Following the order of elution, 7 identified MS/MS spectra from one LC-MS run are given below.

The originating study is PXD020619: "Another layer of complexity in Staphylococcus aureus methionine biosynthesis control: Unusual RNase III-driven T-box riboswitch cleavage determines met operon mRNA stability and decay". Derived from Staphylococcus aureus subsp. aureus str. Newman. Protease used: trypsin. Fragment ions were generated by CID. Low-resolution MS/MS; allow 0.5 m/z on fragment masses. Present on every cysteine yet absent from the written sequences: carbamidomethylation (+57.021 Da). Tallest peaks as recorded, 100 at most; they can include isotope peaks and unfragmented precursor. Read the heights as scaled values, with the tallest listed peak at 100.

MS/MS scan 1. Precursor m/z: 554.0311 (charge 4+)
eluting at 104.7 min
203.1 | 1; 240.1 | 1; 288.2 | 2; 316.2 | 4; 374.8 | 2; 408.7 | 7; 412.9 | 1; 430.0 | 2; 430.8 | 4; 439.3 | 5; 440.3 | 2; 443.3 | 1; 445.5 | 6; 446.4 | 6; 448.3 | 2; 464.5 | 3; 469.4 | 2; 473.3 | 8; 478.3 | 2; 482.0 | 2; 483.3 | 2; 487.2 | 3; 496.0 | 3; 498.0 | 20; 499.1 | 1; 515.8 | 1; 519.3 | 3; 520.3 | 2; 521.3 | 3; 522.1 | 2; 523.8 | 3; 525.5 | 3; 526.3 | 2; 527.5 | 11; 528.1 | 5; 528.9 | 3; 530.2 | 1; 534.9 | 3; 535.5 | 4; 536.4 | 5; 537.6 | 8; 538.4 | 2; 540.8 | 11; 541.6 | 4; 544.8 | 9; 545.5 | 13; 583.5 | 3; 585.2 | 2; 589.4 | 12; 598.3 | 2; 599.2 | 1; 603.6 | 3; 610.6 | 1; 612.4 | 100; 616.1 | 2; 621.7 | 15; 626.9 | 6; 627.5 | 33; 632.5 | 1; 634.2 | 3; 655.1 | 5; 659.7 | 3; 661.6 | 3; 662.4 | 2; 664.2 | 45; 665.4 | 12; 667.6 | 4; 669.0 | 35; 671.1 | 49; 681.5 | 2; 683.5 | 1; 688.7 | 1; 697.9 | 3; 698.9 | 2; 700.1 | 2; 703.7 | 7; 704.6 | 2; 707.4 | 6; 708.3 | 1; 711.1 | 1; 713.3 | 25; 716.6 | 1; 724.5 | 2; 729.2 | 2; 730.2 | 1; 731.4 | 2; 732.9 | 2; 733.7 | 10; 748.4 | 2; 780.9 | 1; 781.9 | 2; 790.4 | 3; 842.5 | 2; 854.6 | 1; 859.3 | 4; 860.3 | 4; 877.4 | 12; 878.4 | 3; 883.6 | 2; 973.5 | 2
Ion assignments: 498.0 y9^2, 612.4 y11^2 +TQ, 669.0 y12^2 +I, 733.7 y13^2 +E, 790.4 y14^2 +N, 527.5 y14^3, 883.6 y15^2 +W, 589.4 y15^3, 627.5 y16^3 +N, 671.1 y17^3 +M, 634.2 b5, 748.4 b6 +N, 877.4 b7 +E, 859.3 b7-H2O, 621.7 y16-H2O^3 or y16-NH3^3, 878.4 b7 M+1
Sequence: DSMNWNEITQGIEHIPGK(+8.01)K(+8.01) - high, 99%
Formula: C83[13C]12H149N23[15N]4O31S; Cleavages seen: 8 of 18; Species: Staphylococcus aureus; Measured neutral mass: 2212.095 Da

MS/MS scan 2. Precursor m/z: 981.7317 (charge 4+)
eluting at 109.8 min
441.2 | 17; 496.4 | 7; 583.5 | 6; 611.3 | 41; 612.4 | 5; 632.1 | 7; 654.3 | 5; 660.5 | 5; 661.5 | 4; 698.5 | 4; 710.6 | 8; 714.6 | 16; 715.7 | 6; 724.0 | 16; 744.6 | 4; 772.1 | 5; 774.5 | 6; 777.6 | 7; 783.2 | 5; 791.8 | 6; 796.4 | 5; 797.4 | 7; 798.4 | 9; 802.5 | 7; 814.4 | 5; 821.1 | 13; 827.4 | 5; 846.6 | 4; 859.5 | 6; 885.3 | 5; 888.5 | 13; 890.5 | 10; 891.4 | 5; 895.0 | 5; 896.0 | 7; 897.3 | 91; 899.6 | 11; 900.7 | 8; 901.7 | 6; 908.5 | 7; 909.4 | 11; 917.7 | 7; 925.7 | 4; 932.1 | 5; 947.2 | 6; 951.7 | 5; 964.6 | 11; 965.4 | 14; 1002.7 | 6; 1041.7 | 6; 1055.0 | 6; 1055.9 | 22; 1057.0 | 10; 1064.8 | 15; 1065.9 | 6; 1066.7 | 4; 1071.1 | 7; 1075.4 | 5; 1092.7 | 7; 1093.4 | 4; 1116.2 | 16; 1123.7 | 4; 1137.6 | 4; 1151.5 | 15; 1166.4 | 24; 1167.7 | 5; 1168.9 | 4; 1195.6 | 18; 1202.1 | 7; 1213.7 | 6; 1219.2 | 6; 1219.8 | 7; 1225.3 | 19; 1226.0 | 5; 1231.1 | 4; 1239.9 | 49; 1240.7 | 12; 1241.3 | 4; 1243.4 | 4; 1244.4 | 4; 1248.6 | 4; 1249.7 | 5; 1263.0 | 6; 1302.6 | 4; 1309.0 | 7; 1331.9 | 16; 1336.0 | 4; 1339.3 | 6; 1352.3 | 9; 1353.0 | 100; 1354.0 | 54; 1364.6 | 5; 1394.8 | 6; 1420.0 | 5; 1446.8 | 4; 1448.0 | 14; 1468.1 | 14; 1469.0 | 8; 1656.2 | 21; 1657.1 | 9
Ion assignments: 802.5 y7, 1446.8 y13, 724.0 y13^2, 1137.6 b10, 1092.7 b20^2, 1166.4 b21^2 +F, 1239.9 b22^2 +F, 1331.9 b24^2 +PS, 888.5 b24^3, 1225.3 b33^3
Sequence: SQDVNELSK(+8.01)QPTPDK(+8.01)AEDNAFFPSPYSLSQYTAPK(+8.01) - fairly high, 85%
Formula: C155[13C]18H259N37[15N]6O60; Cleavages seen: 7 of 34; Species: Staphylococcus aureus; Measured neutral mass: 3922.898 Da

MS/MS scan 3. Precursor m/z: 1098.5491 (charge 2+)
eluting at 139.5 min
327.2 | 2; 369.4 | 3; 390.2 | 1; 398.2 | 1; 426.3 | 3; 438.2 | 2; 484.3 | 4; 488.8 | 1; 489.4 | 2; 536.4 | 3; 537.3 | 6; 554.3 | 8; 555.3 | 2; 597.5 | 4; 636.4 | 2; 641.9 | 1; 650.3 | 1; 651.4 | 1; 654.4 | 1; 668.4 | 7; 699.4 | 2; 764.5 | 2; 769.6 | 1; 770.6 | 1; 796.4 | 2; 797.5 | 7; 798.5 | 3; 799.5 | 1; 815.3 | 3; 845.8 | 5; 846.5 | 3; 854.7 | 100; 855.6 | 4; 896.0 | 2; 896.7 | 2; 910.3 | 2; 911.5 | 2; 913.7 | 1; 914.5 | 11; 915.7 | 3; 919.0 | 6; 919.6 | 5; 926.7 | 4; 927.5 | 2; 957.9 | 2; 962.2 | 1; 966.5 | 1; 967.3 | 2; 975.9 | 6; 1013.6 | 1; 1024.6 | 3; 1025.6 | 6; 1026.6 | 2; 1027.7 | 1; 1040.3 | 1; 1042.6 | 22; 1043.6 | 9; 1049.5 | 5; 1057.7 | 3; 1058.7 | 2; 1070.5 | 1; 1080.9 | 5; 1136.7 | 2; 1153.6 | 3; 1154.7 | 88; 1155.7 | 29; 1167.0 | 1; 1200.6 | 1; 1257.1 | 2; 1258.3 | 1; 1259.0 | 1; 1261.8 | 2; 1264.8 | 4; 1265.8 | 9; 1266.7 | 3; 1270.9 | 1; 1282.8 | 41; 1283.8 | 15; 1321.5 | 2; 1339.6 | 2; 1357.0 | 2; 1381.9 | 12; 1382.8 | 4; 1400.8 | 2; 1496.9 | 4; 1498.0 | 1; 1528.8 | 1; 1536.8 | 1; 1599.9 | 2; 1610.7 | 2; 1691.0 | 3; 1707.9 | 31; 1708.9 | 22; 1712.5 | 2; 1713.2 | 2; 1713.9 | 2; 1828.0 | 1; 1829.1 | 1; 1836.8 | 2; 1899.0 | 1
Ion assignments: 369.4 y3 +ALR(+10.01), 484.3 y4 +D, 597.5 y5 +I, 668.4 y6 +A, 926.7 y8 +EE, 1057.7 y9 +M, 1154.7 y10 +P, 1282.8 y11 +Q, 1381.9 y12 +V, 1496.9 y13 +D, 1707.9 y15 +PN, 854.7 y15^2, 919.0 y16^2 +E, 815.3 b7, 914.5 b8 +V, 1042.6 b9 +Q, 1528.8 b13, 1899.0 b17, 1264.8 y11-H2O, 1265.8 y11-NH3, 1024.6 b9-H2O, 1025.6 b9-NH3, 915.7 b8 M+1, 927.5 y8 M+1, 1026.6 b9-NH3 M+1, 1043.6 b9 M+1, 1155.7 y10 M+1, 1266.7 y11-NH3 M+1, 1283.8 y11 M+1, 1498.0 y13 M+1, 1708.9 y15 M+1
Sequence: VFLEPNDVQPMEEAIDALR(+10.01) - high, 99%
Formula: C90[13C]6H152N20[15N]4O32S; Cleavages seen: 13 of 18; Species: Staphylococcus aureus; Measured neutral mass: 2195.084 Da

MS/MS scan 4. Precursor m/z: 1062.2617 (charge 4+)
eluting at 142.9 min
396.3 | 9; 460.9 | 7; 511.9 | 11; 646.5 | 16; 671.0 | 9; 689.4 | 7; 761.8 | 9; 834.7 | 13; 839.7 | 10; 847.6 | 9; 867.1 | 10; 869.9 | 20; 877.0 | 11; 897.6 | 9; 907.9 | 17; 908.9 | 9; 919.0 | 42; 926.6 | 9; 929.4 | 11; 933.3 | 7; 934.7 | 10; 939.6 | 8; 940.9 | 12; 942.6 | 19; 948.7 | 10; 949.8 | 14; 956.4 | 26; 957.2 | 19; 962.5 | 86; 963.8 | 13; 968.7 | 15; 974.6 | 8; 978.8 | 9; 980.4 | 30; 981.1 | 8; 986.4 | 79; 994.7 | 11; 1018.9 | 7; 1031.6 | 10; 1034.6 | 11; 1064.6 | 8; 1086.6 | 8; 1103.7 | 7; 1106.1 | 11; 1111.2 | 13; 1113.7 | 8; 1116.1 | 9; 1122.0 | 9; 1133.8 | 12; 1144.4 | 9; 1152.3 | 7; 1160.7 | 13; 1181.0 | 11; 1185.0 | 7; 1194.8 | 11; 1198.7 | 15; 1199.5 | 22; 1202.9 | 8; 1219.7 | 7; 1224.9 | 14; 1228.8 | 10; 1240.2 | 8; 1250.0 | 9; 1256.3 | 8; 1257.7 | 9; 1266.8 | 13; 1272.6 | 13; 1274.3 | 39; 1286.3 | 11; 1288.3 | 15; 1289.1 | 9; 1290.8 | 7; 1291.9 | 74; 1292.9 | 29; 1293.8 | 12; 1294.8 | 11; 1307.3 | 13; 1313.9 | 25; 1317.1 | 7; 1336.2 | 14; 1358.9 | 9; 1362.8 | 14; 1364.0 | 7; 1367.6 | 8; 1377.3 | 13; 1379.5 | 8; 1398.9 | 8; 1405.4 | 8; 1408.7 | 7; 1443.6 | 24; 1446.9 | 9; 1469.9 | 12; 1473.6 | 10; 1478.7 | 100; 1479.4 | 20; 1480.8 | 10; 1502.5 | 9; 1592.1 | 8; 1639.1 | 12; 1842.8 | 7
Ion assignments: 1031.6 y8, 1194.8 y9 +Y, 1291.9 y10 +P, 646.5 y10^2, 1362.8 y11 +A, 1592.1 y26^2, 1064.6 b10, 877.0 b16^2, 926.6 b17^2 +V, 994.7 b18^2 +K(+8.01), 1377.3 b24^2, 962.5 b25^3 +M, 1478.7 b26^2 +A, 1240.2 b22-H2O^2, 1292.9 y10 M+1, 1364.0 y11 M+1
Sequence: IQTLTELHGAPGFEEEVK(+8.01)NYMTQQMAPYVDEFIENR(+10.01) - fairly high, 85%
Formula: C175[13C]12H283N41[15N]6O61S2; Cleavages seen: 9 of 35; Species: Staphylococcus aureus; Measured neutral mass: 4245.018 Da

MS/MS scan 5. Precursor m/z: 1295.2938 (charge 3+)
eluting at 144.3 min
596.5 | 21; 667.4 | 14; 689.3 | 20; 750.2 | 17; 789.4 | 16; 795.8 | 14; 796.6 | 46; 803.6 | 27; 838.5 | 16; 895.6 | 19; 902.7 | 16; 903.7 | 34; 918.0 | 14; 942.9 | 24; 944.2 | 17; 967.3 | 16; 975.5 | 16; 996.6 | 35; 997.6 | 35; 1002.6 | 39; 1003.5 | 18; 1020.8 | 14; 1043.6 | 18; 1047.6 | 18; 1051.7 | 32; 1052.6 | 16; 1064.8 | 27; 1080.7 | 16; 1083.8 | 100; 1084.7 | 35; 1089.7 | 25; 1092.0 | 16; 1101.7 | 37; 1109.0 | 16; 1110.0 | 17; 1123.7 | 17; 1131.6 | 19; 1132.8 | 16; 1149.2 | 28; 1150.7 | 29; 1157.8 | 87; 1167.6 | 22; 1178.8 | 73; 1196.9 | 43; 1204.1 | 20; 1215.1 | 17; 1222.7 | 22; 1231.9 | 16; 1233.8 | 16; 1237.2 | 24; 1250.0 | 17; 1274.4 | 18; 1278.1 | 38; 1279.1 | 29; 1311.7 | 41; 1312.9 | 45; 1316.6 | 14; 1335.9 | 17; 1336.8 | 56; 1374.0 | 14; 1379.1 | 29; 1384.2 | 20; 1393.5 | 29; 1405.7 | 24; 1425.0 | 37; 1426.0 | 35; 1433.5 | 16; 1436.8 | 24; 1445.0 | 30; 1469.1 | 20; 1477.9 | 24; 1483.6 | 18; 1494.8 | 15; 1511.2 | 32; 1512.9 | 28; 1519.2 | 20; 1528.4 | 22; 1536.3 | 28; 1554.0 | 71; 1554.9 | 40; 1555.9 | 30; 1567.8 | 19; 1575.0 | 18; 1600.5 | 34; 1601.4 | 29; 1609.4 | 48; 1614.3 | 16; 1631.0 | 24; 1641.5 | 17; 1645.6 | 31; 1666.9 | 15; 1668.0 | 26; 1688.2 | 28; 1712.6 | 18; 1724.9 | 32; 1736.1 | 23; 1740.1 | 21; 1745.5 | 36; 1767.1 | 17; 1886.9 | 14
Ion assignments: 596.5 y6, 667.4 y7 +A, 796.6 y8 +E, 895.6 y9 +V, 996.6 y10 +T, 1083.8 y11 +S, 1196.9 y12 +L, 1311.7 y13 +D, 1425.0 y14 +L, 1554.0 y15 +E, 1666.9 y16 +I, 1178.8 y22^2, 1433.5 y26^2, 1740.1 b14, 1110.0 b18^2, 1445.0 b24^2, 1609.4 b27^2 +TVE, 1131.6 b9-NH3, 1335.9 b22-H2O^2, 1600.5 b27-H2O^2, 1736.1 b30-H2O^2, 1002.6 b16^2 or b8-NH3, 1084.7 y11 M+1, 1426.0 y14 M+1, 1554.9 y15 M+1
Sequence: QNHMFFDVEK(+8.01)EDPNYTDVIELDLSTVEASLSGPK(+8.01) - fairly high, 90%
Formula: C158[13C]12H259N37[15N]4O60S; Cleavages seen: 14 of 33; Species: Staphylococcus aureus; Measured neutral mass: 3882.860 Da

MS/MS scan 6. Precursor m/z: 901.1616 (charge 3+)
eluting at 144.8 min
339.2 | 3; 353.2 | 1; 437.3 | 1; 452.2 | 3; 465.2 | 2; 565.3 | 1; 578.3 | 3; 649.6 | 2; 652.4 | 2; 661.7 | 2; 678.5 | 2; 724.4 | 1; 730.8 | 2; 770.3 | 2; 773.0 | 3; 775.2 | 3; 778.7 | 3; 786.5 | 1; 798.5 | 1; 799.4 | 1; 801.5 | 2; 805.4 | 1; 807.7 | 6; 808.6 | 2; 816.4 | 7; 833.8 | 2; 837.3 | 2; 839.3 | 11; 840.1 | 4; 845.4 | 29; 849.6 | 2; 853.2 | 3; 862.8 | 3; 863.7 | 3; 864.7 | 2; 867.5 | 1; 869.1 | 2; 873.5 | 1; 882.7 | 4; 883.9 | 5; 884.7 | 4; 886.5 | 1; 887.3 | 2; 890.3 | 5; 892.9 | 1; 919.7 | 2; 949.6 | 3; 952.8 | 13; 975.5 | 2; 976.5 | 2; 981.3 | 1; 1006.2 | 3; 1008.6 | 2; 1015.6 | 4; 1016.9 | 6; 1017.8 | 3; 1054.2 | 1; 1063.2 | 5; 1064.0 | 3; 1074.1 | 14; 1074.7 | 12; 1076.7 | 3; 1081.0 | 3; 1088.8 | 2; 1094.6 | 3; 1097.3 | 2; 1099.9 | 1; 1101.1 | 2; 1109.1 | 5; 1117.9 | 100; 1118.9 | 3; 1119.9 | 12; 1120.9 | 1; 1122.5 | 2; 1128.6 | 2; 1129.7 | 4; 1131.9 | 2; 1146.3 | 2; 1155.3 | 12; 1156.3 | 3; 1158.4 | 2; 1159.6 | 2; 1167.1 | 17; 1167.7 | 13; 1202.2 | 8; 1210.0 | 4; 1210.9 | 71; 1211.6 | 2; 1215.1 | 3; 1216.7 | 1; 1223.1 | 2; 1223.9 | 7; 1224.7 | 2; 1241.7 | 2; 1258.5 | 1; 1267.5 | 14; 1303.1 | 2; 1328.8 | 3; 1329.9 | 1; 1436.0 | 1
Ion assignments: 652.4 y5, 1015.6 y8 +DTF, 1128.6 y9 +L, 1328.8 y11 +SL, 807.7 y14^2 +ATL, 578.3 b6, 975.5 b10, 730.8 b15^2, 1329.9 y11 M+1
Sequence: GAQHALNLLGLATLSLLDTFSCNK(+8.01)K(+8.01) - fairly high, 90%
Formula: C106[13C]12H197N29[15N]4O36S; Cleavages seen: 8 of 24; Species: Staphylococcus aureus; Measured neutral mass: 2700.463 Da

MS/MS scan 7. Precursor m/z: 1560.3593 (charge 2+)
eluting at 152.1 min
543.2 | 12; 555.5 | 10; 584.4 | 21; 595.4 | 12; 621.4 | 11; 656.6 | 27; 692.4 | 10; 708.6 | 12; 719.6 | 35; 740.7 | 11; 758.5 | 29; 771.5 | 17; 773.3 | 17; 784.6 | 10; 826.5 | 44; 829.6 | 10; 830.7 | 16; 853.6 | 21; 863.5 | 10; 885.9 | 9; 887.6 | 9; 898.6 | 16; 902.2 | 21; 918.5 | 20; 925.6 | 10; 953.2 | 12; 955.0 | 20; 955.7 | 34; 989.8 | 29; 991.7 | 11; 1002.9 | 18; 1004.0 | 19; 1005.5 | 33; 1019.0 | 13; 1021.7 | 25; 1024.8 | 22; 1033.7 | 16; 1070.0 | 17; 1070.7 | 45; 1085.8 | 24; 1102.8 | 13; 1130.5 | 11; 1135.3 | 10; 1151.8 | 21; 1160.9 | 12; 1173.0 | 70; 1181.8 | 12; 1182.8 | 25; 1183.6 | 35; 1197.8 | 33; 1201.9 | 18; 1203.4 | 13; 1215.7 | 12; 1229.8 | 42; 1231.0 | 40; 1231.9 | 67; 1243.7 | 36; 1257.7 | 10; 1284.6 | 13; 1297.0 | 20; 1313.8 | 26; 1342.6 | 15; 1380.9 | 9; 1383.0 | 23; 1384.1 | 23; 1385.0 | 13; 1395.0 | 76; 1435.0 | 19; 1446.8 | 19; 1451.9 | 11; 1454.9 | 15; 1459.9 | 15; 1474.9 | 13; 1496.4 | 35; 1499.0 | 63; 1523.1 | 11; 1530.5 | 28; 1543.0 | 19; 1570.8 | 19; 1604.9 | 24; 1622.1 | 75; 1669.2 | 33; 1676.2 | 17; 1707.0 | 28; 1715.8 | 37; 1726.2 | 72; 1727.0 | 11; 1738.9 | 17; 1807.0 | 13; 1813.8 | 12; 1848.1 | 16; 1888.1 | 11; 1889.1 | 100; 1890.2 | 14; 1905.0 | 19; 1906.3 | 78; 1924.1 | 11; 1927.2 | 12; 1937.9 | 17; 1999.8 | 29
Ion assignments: 555.5 y5, 656.6 y6 +T, 771.5 y7 +D, 955.7 y9 +AI, 1070.7 y10 +D, 1384.1 y13 +TVI, 1499.0 y14 +D, 1669.2 y16 +AV, 1726.2 y17 +G, 1889.1 y18 +Y, 719.6 b6, 989.8 b9 +QAA, 1102.8 b10 +L, 1231.9 b11 +E, 1395.0 b12 +Y, 1451.9 b13 +G, 1523.1 b14 +A, 1622.1 b15 +V, 829.6 b7-H2O, 830.7 b7-NH3, 1085.8 b10-NH3, 1435.0 b13-NH3, 1385.0 y13 M+1, 1890.2 y18 M+1
Sequence: IIK(+8.01)ENIQAALEYGAVDTVIDAIDTIVTSK(+8.01) - high, 99%
Formula: C126[13C]12H231N29[15N]4O47; Cleavages seen: 14 of 28; Species: Staphylococcus aureus; Measured neutral mass: 3118.704 Da